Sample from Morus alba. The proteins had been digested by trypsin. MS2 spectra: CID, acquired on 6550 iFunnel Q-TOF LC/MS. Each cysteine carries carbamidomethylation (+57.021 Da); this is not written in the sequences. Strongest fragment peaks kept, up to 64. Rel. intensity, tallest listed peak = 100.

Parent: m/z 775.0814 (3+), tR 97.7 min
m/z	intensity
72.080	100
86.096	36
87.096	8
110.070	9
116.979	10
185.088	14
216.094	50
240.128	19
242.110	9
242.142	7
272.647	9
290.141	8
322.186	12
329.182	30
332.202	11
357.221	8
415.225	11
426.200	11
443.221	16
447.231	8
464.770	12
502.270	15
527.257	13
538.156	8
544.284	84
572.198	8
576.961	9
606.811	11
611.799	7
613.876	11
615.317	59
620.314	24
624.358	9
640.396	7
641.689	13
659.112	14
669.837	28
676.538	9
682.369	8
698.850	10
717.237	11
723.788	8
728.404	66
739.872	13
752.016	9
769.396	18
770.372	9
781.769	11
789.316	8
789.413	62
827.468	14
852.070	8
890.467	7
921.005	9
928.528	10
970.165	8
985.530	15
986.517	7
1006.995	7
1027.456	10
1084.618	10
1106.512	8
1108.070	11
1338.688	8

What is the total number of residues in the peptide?
The peptide is 23 residues long.

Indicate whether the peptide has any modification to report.
No.

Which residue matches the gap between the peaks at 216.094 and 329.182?
Peak-to-peak difference 113.088; matches leucine or isoleucine (L/I), residue mass 113.084.

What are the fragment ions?
447.231 (y4) | 544.284 (y5 +P) | 272.647 (y5++) | 615.317 (y6 +A) | 728.404 (y7 +L) | 827.468 (y8 +V) | 928.528 (y9 +T) | 464.770 (y9++) | 985.530 (y10 +G) | 1084.618 (y11 +V) | 216.094 (b2 +TN) | 329.182 (b3 +L) | 443.221 (b4 +N) | 1027.456 (b10) | 1338.688 (b13 +IVV) | 527.257 (y5-NH3) | 426.200 (b4-NH3) | 769.396 (p-NH3+++) | 72.080 (imm. V) | 86.096 (imm. L/I)

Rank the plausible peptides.
TNLNPSEVGDIVVGTVLAPGSQR
Conf.: 99%